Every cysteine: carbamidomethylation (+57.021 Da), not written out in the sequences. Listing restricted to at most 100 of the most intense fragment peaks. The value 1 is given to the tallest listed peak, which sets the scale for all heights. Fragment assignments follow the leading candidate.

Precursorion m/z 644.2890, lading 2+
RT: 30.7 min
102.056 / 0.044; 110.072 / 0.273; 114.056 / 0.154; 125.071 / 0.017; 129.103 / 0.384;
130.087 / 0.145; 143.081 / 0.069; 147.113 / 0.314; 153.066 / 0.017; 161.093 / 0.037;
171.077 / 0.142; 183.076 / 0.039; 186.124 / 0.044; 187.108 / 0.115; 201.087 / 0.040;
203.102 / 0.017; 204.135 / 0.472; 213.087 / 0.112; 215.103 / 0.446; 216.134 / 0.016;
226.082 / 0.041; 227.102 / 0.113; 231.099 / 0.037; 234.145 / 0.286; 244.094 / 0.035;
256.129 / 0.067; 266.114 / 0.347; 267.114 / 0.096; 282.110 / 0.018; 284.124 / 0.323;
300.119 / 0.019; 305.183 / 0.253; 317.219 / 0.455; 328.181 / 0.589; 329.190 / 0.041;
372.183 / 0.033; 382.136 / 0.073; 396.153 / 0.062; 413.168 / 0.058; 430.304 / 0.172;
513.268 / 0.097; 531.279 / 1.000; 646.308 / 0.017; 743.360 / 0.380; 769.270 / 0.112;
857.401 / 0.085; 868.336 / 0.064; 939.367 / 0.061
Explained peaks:
immonium E	102.056
b1	114.056
y1-H2O	129.103
y1-NH3	130.087
y1	147.113
b2-H2O	183.076
y2-H2O	186.124
y2-NH3	187.108
b2	201.087
int TE-CO	203.102
y2	204.135
int PD	213.087
int EN-H2O	226.082
int PE	227.102
int TE	231.099
int EN	244.094
b3-H2O	284.124
y3	305.183
y7 2+	372.183
b4-H2O	413.168
y5-H2O	513.268
y5	531.279
y6	646.308
y7	743.360
y8	857.401
Putative IDs:
1) [Acetyl]-ASTENPDPETGK	almost certain, 99%
Modified residues: acetylation on the N-terminus | Chemical formula: C52H82N14O24 | Calculated monoisotopic mass: 1286.5626 Da | Share of listed intensity explained: 56% | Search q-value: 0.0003 | Neutral mass: 1286.563 Da | Stretches of unproven order: T3-E4, P8-E9
Probably mixed in: DEHEEEVAISK [z=2] - y2 234.145, b3 382.136, b6 769.270, b7 868.336, b8 939.367

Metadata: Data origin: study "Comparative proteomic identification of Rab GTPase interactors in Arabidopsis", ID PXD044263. Origin (species): Arabidopsis thaliana. Recorded for this sample: strain: Col-0; material: roots; treatment: naphthyl acetic acid; dose: 5 µM; time: 3 days after treatment (17 days growth); medium: 0.3x Murashige and Skoog, 1% sucrose, liquid; extract: anti-GFP co-immunoprecipitation of crosslinked microsomes. Enzyme used for proteolysis: trypsin. Instrument = Q Exactive.